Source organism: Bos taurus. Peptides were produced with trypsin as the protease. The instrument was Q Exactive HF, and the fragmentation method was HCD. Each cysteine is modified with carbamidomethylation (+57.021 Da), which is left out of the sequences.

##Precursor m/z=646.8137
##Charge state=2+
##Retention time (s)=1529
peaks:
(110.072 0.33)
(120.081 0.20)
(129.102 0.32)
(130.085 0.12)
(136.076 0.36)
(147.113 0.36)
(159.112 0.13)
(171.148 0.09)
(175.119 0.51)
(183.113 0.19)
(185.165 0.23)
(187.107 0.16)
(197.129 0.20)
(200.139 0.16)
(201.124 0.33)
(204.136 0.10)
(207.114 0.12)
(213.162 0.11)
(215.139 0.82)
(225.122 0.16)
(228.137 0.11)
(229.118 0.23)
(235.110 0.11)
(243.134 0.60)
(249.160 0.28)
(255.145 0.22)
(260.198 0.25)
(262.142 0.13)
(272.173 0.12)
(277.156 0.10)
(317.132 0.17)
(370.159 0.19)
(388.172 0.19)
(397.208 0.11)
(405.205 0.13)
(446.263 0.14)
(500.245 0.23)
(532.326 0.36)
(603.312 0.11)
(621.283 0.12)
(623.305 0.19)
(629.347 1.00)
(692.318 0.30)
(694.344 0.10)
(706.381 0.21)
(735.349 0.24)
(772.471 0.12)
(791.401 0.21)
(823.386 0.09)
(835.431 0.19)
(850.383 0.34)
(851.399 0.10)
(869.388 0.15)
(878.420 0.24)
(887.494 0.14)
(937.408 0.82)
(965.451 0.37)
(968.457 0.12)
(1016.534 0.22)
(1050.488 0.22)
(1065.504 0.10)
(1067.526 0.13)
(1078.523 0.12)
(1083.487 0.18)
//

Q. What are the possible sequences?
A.
* LDVSSVATDTER (high, 90%)

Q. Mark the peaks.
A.
* 175.119 = y1
* 965.451 = y9
* 201.124 = a2
* 692.318 = y6
* 878.420 = y8
* 229.118 = b2
* 405.205 = y3
* 621.283 = y5
* 397.208 = b4-H2O

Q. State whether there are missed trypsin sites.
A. None were missed.

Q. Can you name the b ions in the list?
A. b2.

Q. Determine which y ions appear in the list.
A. y1, y3, y5, y6, y8 and y9.